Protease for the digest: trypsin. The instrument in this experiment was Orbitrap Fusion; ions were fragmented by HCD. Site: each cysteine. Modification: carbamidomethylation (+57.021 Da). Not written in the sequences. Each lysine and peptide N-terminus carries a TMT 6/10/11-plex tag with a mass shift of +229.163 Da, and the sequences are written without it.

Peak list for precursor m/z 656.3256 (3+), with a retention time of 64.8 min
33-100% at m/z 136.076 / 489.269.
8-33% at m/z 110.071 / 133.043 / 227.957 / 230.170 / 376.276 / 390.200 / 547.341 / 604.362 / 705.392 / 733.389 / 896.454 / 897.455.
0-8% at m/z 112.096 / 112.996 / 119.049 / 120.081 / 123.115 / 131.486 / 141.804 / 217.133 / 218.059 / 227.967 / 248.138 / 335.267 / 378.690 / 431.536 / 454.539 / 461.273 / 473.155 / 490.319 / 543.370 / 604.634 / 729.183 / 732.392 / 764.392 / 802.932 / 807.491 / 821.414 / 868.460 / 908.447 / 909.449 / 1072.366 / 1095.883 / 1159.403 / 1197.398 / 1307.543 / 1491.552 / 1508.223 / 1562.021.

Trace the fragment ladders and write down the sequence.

Charge 3+ and m/z 656.3256 put the neutral mass of the precursor at 1965.955 Da.

The y-ion series, read from the C-terminus, with a start of 19.018 (water plus a proton):
y1 376.276: +357.258 = K(+229.16)
y2 490.319: +114.043 = N
y3 547.341: +57.022 = G
y4 604.362: +57.021 = G
y5 764.392: +160.030 = C(+57.02)
y6 821.414: +57.022 = G
y7 908.447: +87.033 = S
From the last y ion up to MH+: 1058.52 = a gap (residues unknown)

b series from the N-terminal end, starting value H+ (1.007):
b1 390.200: +389.193 = C(+57.02) with the terminal +229.16
b2 489.269: +99.069 = V
b4 733.389: +244.120 = a gap consistent with F + P, or L/I + M
b5 896.454: +163.065 = Y

Across the two ladders, b 896.454 to the complement of y 908.447: 163.07 = Y

Combined: CV<244.120>YYSGCGGNK. These steps give only the mass of each gap.

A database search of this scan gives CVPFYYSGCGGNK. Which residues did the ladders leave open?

244.120: PF, 244.121 by calculation
Its calculated mass is 1965.948 Da, and the precursor gives 1965.955.

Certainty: almost certain
Annotation: 120.081 imm(F), 133.043 imm(C(cam)), 136.076 imm(Y), 218.059 internal-GC, 230.170 intact tag, 376.276 y1, 390.200 b1, 461.273 a2, 489.269 b2, 490.319 y2, 547.341 y3, 604.362 y4, 705.392 a4, 733.389 b4, 764.392 y5, 821.414 y6, 868.460 a5, 896.454 b5, 897.455 b5 iso1, 908.447 y7